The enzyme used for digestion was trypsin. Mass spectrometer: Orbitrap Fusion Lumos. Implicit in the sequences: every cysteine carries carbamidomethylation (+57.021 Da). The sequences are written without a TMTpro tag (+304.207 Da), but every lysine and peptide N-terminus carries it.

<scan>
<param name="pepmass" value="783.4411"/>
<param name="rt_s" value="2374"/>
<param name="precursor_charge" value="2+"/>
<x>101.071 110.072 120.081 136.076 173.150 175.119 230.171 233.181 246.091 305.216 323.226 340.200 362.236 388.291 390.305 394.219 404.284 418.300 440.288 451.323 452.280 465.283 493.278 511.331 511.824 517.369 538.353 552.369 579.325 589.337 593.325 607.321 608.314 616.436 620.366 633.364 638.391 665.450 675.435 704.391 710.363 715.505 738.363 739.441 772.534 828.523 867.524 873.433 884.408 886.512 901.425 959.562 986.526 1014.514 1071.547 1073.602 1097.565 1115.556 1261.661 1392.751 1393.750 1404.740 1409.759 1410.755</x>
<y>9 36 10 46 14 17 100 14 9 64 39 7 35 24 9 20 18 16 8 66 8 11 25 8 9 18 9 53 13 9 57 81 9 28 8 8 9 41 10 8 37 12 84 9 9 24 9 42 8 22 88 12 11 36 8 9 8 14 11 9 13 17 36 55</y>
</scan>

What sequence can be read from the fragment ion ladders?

From precursor m/z 783.4411 and charge 2+, the neutral mass comes to 1564.868 Da.

y ions in order from the C-terminus, measured from water plus a proton (19.018):
y1 451.323: +432.305 = K(+304.21)
y2 552.369: +101.046 = T
y3 665.450: +113.081 = L/I
y4 828.523: +163.073 = Y
y5 959.562: +131.039 = M
y6 1073.602: +114.040 = N
MH+ exceeds the last y ion by 492.27, corresponding to tentatively G + M, or S + T, after taking off the terminal +304.21, order unknown

b ions: N-terminus first, starting mass one proton (1.007):
b1 362.236: +361.229 = G with the terminal +304.21
b2 493.278: +131.042 = M
b3 607.321: +114.043 = N
b4 738.363: +131.042 = M
b5 901.425: +163.062 = Y
b6 1014.514: +113.089 = L/I
b7 1115.556: +101.042 = T
Between the last b ion and the whole peptide (MH+ - H2O): 432.31 = K(+304.21)

Record: peptide GMNMYLTK, matched; mass 1564.860 Da, calculated. The ladders do not distinguish L from I.

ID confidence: confident
Annotation: 901.425 b5, 738.363 b4, 607.321 b3, 451.323 y1, 305.216 whole tag, 552.369 y2, 136.076 imm(Y), 873.433 a5, 665.450 y3, 710.363 a4, 1014.514 b6, 362.236 b1, 493.278 b2, 828.523 y4, 1115.556 b7, 579.325 a3, 959.562 y5, 465.283 a2, 246.091 int MN, 1073.602 y6, 884.408 b5-17